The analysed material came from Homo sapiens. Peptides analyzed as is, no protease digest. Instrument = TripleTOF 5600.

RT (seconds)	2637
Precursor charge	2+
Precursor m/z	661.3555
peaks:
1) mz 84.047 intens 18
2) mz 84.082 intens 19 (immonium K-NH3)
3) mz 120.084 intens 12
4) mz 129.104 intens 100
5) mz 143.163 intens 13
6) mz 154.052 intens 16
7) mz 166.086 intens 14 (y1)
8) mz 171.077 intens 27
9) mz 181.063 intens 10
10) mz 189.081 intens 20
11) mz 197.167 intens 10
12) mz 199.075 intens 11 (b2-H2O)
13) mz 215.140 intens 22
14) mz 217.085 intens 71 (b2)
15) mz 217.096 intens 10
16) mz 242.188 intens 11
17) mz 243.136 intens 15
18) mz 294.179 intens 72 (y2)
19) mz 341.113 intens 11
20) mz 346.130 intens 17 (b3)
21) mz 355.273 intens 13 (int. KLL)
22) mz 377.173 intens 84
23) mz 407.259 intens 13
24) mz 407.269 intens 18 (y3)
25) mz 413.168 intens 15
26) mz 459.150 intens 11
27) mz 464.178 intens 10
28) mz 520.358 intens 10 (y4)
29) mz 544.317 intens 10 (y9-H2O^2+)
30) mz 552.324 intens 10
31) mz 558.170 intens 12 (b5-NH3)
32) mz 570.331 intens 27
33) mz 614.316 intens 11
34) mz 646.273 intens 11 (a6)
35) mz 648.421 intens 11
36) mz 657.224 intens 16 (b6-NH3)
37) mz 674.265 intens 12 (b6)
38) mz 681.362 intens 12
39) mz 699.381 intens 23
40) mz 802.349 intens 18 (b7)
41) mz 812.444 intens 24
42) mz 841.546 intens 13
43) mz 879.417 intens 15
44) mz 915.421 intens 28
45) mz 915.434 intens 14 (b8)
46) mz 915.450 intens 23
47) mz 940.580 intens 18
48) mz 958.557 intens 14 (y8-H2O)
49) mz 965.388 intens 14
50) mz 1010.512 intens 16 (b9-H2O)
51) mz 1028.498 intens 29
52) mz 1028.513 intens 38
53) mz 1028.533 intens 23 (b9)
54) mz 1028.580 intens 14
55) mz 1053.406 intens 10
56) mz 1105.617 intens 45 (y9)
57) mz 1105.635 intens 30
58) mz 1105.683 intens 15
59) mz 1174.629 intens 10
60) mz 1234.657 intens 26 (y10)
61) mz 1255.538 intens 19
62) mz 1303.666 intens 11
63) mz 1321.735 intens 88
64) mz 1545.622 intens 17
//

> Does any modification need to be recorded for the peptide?
No, nothing to report.

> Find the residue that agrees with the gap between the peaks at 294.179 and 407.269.
Gap 113.090: leucine or isoleucine (L/I), residue mass 113.084.

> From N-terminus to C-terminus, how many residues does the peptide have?
The peptide is 11 residues long.

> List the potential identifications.
SEEDNVKLLKF (almost certain, 99%)

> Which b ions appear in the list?
b2, b3, b6, b7, b8 and b9.

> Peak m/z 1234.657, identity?
At m/z 1234.657 the ion is y10, which denotes the last 10 residues (EEDNVKLLKF), charge 1+.

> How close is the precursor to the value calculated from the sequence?
The error is +3.0 ppm, given a calculated m/z of 661.3535.

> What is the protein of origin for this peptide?
Folliculin (FLCN, Q8NFG4), residues 542 to 552.